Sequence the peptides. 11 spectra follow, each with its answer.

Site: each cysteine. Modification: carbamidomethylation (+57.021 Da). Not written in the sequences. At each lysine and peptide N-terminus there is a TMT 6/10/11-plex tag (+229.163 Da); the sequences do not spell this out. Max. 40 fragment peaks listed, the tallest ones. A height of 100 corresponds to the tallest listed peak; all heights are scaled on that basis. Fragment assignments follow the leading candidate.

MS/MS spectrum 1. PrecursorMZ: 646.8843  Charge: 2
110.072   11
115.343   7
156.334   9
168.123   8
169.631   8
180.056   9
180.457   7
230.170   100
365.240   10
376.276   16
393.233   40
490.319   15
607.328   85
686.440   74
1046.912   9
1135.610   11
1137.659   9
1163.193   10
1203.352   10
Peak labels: {"376.276": "y(1) +K", "490.319": "y(2) +N", "686.440": "y(4) +PV", "393.233": "b(1) +Y", "607.328": "b(3) +VD", "365.240": "a(1)", "230.170": "whole tag"}
Best hit: YVDPVNK, fairly high, 95%
PTMs: only the fixed ones; Precursor error: -0.1 ppm; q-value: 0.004; Residues whose order the peaks leave open: V2-D3, P4-V5

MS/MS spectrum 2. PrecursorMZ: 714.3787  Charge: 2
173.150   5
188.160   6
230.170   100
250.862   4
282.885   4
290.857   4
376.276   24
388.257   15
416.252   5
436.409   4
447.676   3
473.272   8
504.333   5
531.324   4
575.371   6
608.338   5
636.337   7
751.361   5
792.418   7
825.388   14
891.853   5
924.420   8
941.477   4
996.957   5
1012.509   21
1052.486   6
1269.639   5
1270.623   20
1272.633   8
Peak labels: {"376.276": "y(1) +K", "504.333": "y(2) +Q", "575.371": "y(3) +A", "792.418": "y(5) +GC", "1012.509": "y(7) +GY", "416.252": "b(1) +W", "473.272": "b(2) +G", "636.337": "b(3) +Y", "924.420": "b(6) +GCA", "1052.486": "b(7) +Q", "388.257": "a(1)", "608.338": "a(3)", "230.170": "whole tag"}
Best hit: WGYGCAQK, high, 99%
PTMs: only the fixed ones; Precursor error: -0.3 ppm; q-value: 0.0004; Residues whose order the peaks leave open: G4-C5

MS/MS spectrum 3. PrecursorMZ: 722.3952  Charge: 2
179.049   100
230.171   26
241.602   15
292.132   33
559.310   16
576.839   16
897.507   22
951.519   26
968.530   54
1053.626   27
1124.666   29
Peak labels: {"179.049": "y(1) +C", "292.132": "y(2) +L", "897.507": "b(6)", "968.530": "b(7) +A", "576.839": "b(9)^2 +IA", "951.519": "b(7)-17", "230.171": "whole tag"}
Best hit: SRTPPEAIALC, fairly high, 85%
PTMs: only the fixed ones; Precursor error: +0.3 ppm; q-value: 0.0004; Residues whose order the peaks leave open: S1-E6, I8-A9

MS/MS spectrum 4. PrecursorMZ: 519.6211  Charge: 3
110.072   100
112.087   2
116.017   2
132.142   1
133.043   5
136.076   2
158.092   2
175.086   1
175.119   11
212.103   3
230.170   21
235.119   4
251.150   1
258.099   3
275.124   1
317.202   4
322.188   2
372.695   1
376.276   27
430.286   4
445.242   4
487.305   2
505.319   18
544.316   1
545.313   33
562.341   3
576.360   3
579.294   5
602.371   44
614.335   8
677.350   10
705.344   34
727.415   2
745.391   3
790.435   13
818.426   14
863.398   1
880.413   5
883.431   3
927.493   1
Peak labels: {"376.276": "y(1) +K", "505.319": "y(2) +E", "602.371": "y(3) +P", "317.202": "b(1) +S", "430.286": "b(2) +L", "545.313": "b(3) +D", "705.344": "b(4) +C", "818.426": "b(5) +L", "487.305": "y(2)-18", "677.350": "a(4)", "790.435": "a(5)", "235.119": "internal HP", "251.150": "internal LH", "110.072": "imm. H", "133.043": "imm. C(cam)", "230.170": "whole tag"}
Best hit: SLDCLHPEK, high, 99%
PTMs: only the fixed ones; Precursor error: -1.2 ppm; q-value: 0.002; Residues whose order the peaks leave open: none

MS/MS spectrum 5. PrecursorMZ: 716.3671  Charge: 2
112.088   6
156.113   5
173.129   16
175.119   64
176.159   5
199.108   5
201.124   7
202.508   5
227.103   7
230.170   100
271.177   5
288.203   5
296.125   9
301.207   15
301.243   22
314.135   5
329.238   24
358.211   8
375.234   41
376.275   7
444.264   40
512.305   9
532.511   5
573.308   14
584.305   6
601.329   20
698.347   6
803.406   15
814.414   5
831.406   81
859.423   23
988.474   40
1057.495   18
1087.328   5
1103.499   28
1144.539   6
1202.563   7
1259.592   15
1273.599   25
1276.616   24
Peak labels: {"175.119": "y(1) +R", "288.203": "y(2) +I", "375.234": "y(3) +S", "601.329": "y(5) +PE", "859.423": "y(8) +SGN", "988.474": "y(9) +E", "1103.499": "y(10) +D", "329.238": "b(1) +V", "444.264": "b(2) +D", "573.308": "b(3) +E", "831.406": "b(6) +SGN", "1057.495": "b(8) +PE", "1144.539": "b(9) +S", "271.177": "y(2)-17", "358.211": "y(3)-17", "584.305": "y(5)-17", "698.347": "y(6)-17", "301.243": "a(1)", "803.406": "a(6)", "173.129": "internal SI-28", "199.108": "internal PE-28", "201.124": "internal SI", "227.103": "internal PE", "296.125": "internal PES-18", "314.135": "internal PES", "112.088": "imm. R-17", "230.170": "whole tag"}
Best hit: VDESGNPESIR, high, 99%
PTMs: only the fixed ones; Precursor error: -0.5 ppm; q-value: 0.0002; Residues whose order the peaks leave open: S4-N6, P7-E8

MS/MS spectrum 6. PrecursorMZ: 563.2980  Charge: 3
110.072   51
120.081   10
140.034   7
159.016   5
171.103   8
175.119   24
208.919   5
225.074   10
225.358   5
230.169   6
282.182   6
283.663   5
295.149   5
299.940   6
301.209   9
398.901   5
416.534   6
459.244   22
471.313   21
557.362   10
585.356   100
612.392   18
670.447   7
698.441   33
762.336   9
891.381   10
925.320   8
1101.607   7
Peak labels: {"175.119": "y(1) +R", "459.244": "y(3) +FH", "762.336": "y(6) +GMD", "891.381": "y(7) +E", "301.209": "b(1) +A", "471.313": "b(3) +LG", "585.356": "b(4) +N", "698.441": "b(5) +L", "295.149": "y(2)-17", "557.362": "a(4)", "670.447": "a(5)", "110.072": "imm. H", "120.081": "imm. F", "230.169": "whole tag"}
Best hit: ALGNLVEGMDFHR, high, 99%
PTMs: only the fixed ones; Precursor error: +0.4 ppm; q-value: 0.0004; Residues whose order the peaks leave open: L2-G3, G8-D10, F11-H12

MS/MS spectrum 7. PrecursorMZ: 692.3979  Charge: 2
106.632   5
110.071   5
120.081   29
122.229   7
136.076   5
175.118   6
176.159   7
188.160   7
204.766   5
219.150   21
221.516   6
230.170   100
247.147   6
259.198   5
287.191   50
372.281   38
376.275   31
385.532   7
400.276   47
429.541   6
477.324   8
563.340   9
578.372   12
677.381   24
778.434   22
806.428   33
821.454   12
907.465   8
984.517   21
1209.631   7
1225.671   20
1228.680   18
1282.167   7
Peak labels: {"376.275": "y(1) +K", "477.324": "y(2) +T", "578.372": "y(3) +T", "821.454": "y(5) +NE", "984.517": "y(6) +Y", "287.191": "b(1) +G", "400.276": "b(2) +I", "563.340": "b(3) +Y", "677.381": "b(4) +N", "806.428": "b(5) +E", "907.465": "b(6) +T", "259.198": "a(1)", "372.281": "a(2)", "778.434": "a(5)", "136.076": "imm. Y", "230.170": "whole tag"}
Best hit: GIYNETTK, high, 99%
PTMs: only the fixed ones; Precursor error: +0.1 ppm; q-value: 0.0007; Residues whose order the peaks leave open: none

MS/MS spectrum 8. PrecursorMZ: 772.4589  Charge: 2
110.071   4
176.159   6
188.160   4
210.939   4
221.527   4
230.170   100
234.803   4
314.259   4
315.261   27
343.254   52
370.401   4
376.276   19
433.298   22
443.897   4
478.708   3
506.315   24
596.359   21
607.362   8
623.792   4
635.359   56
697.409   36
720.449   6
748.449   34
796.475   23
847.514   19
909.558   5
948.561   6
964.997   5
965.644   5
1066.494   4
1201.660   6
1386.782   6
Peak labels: {"376.276": "y(1) +K", "433.298": "y(2) +G", "596.359": "y(3) +Y", "697.409": "y(4) +T", "796.475": "y(5) +V", "909.558": "y(6) +I", "1201.660": "y(8) +YE", "343.254": "b(1) +L", "506.315": "b(2) +Y", "635.359": "b(3) +E", "748.449": "b(4) +I", "847.514": "b(5) +V", "948.561": "b(6) +T", "315.261": "a(1)", "607.362": "a(3)", "720.449": "a(4)", "230.170": "whole tag"}
Best hit: LYEIVTYGK, high, 99%
PTMs: only the fixed ones; Precursor error: -2.0 ppm; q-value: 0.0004; Residues whose order the peaks leave open: none

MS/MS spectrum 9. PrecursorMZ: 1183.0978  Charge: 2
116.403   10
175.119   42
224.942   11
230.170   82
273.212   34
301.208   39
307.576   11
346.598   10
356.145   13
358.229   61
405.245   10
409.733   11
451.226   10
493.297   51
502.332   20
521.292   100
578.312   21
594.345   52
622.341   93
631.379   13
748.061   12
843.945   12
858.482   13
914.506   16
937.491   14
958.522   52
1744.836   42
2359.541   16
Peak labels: {"175.119": "y(1) +R", "502.332": "y(4) +ILT", "631.379": "y(5) +E", "958.522": "y(8) +TPE", "301.208": "b(1) +A", "358.229": "b(2) +G", "521.292": "b(3) +Y", "622.341": "b(4) +T", "937.491": "b(7) +PFA", "273.212": "a(1)", "493.297": "a(3)", "594.345": "a(4)", "356.145": "internal PEE", "230.170": "whole tag"}
Best hit: AGYTPFANGPSDTPEEILTR, fairly high, 90%
PTMs: only the fixed ones; Precursor error: +0.4 ppm; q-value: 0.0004; Residues whose order the peaks leave open: P5-A7, N8-D12, T13-E15, I17-T19

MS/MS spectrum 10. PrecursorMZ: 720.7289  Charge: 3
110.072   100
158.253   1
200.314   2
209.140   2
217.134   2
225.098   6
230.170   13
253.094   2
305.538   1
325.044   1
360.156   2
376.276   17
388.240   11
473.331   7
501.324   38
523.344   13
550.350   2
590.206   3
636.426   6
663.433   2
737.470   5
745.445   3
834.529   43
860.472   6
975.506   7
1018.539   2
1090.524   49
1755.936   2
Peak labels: {"376.276": "y(1) +K", "523.344": "y(2) +F", "636.426": "y(3) +L", "737.470": "y(4) +T", "834.529": "y(5) +P", "388.240": "b(2) +GT", "501.324": "b(3) +L", "745.445": "b(5) +PF", "860.472": "b(6) +D", "975.506": "b(7) +D", "1090.524": "b(8) +D", "473.331": "a(3)", "225.098": "internal DH-28", "253.094": "internal DH", "360.156": "internal PFD", "590.206": "internal PFDDD", "110.072": "imm. H", "230.170": "whole tag"}
Best hit: GTLPFDDDHVPTLFK, high, 99%
PTMs: only the fixed ones; Precursor error: -0.9 ppm; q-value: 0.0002; Residues whose order the peaks leave open: G1-T2, P4-F5, H9-V10

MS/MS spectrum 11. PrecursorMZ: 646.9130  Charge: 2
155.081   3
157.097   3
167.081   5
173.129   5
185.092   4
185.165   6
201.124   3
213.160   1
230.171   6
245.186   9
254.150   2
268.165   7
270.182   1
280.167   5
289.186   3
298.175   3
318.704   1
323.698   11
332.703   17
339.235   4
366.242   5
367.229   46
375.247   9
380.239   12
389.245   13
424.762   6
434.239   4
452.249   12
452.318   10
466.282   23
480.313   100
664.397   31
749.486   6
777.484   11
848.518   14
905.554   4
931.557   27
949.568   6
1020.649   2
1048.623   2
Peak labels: {"245.186": "y(2) +IL", "367.229": "b(1) +H", "480.313": "b(2) +I", "664.397": "b(4) +PS", "777.484": "b(5) +L", "389.245": "b(5)^2", "848.518": "b(6) +A", "424.762": "b(6)^2", "949.568": "b(7) +T", "380.239": "b(5)-18^2", "931.557": "b(7)-18", "466.282": "b(7)-18^2", "339.235": "a(1)", "452.318": "a(2)", "749.486": "a(5)", "157.097": "internal PS-28", "167.081": "internal PS-18", "173.129": "internal SL-28", "185.092": "internal PS", "185.165": "internal VI-28", "201.124": "internal SL", "213.160": "internal VI", "280.167": "internal IPS-18", "298.175": "internal IPS", "230.171": "whole tag"}
Best hit: HIPSLATVIL, high, 99%
PTMs: only the fixed ones; Precursor error: +3.7 ppm; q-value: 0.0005; Residues whose order the peaks leave open: P3-S4

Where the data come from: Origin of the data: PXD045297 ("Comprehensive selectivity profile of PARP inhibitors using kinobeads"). The sample originates from Homo sapiens. Digestion was done with trypsin.